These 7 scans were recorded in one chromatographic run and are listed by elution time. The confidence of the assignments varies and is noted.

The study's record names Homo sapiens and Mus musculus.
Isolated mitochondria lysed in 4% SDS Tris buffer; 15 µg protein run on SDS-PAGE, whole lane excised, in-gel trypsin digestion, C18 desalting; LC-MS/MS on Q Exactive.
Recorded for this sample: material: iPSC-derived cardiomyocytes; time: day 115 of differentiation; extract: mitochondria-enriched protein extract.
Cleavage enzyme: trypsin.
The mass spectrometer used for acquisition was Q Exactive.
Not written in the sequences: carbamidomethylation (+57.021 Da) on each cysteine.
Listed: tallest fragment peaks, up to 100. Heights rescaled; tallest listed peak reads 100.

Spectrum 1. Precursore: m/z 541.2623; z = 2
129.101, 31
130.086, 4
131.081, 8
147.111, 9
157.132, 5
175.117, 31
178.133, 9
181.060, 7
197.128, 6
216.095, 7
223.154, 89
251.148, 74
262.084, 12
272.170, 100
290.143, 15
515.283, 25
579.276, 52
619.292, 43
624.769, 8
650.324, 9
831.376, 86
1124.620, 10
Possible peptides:
#1 HLPDGNICR 60%
#2 anything else 40%
What each peak is: y(1) (175.117), a(2) (223.154), b(2) (251.148), y(5) (619.292), y(7) (831.376)

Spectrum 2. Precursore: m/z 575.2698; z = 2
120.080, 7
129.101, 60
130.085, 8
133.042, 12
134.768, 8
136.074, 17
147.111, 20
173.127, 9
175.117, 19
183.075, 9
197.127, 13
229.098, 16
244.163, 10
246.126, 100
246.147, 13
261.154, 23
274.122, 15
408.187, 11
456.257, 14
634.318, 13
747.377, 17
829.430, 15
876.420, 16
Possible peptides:
#1 CLEGACVVNK 85%
#2 anything else 15%
What each peak is: y(1)-H2O (129.101), y(1)-NH3 (130.085), a(1) (133.042), y(1) (147.111), a(2) (246.126), y(2) (261.154), b(2) (274.122), y(7) (747.377), y(8) (876.420)

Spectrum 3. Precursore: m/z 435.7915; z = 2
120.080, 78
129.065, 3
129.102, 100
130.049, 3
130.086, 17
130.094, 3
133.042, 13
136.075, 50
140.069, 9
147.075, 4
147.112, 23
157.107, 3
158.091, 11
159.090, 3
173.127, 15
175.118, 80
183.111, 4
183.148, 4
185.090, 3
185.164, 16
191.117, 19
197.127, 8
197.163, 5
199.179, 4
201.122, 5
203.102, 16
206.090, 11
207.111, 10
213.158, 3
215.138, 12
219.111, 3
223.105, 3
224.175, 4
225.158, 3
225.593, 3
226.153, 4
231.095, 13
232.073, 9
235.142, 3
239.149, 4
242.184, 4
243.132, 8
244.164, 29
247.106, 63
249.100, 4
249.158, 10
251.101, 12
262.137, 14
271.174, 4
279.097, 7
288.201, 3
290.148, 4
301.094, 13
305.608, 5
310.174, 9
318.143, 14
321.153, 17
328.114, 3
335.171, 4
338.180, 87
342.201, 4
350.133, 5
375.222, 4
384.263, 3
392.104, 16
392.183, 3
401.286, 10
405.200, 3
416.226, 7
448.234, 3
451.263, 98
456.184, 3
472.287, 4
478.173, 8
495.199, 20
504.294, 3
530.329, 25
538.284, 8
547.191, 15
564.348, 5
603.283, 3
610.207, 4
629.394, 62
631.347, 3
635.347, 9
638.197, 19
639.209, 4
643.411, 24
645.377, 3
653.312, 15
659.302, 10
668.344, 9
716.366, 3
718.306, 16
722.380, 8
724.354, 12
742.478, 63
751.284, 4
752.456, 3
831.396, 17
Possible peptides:
#1 KLVELLR 95%
What each peak is: y(1)-H2O (157.107), y(1)-NH3 (158.091), y(1) (175.118), b(2)-H2O (224.175), b(2)-NH3 (225.158), b(2) (242.184), y(2)-NH3 (271.174), y(2) (288.201), y(3) (401.286), y(4) (530.329), y(5) (629.394), y(6) (742.478)

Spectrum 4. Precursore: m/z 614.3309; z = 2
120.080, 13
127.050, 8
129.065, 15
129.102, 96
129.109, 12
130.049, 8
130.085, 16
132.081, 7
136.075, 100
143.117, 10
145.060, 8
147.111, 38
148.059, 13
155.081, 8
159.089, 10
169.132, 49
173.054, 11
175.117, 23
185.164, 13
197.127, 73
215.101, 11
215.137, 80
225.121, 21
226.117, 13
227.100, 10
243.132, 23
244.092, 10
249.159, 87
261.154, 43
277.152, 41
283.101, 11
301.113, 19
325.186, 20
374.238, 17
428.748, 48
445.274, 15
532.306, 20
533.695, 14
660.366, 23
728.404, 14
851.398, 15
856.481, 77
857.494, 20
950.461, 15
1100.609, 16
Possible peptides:
#1 ELEPVQSAINK 99%
What each peak is: y(1)-H2O (129.102), y(1)-NH3 (130.085), y(1) (147.111), a(2) (215.137), b(2)-H2O (225.121), b(2) (243.132), y(2) (261.154), internal-PVQ (325.186), y(3) (374.238), y(8) 2+ (428.748), y(4) (445.274), y(5) (532.306), y(6) (660.366), y(8) (856.481)

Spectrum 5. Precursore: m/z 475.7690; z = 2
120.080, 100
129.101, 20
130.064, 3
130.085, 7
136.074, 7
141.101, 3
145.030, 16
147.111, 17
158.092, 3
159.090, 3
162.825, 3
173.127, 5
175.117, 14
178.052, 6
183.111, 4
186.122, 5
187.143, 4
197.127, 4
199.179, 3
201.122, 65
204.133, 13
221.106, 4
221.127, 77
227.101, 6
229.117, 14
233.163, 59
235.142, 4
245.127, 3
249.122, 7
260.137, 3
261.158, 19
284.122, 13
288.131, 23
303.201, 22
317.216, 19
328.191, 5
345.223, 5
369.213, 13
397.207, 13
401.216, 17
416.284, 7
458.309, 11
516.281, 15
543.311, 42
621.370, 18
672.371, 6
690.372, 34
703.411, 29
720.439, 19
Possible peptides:
#1 FLFPEGIK 60%
#2 anything else 40%
What each peak is: imm(F) (120.080), y(1)-H2O (129.101), y(1)-NH3 (130.085), y(1) (147.111), a(2) (233.163), b(2) (261.158), internal-PEG (284.122), y(3) (317.216), internal-PEGI (397.207), y(5) (543.311), y(6)-H2O (672.371), y(6) (690.372)

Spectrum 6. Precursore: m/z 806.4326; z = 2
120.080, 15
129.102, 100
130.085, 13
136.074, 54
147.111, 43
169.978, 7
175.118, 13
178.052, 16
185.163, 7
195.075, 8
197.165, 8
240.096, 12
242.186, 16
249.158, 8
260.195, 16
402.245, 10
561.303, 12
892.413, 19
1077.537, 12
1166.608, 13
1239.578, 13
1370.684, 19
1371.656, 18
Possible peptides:
#1 KLGFDEEGSLYILK 90%
What each peak is: imm(F) (120.080), y(1)-H2O (129.102), y(1)-NH3 (130.085), imm(Y) (136.074), y(1) (147.111), b(2) (242.186), y(2) (260.195), b(5) (561.303), y(10) (1166.608), b(11) (1239.578), y(12) (1370.684)

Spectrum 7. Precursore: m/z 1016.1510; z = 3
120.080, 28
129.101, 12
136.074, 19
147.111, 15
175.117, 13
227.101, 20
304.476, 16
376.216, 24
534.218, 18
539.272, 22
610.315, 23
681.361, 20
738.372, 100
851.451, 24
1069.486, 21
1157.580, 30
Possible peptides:
#1 SGPEYASFFAVMGASAAM[Oxidation]VFSALGAAYGTAK 50%
#2 SGPEYASFFAVM[Oxidation]GASAAMVFSALGAAYGTAK 40%
Positional isomers that this scan does not fully resolve.
What each peak is for the leading candidate: imm(F) (120.080), y(1)-H2O (129.101), imm(Y) (136.074), y(1) (147.111), internal-PE (227.101), y(4) (376.216), b(5) (534.218), y(5) (539.272), y(6) (610.315), y(7) (681.361), y(8) (738.372), y(9) (851.451)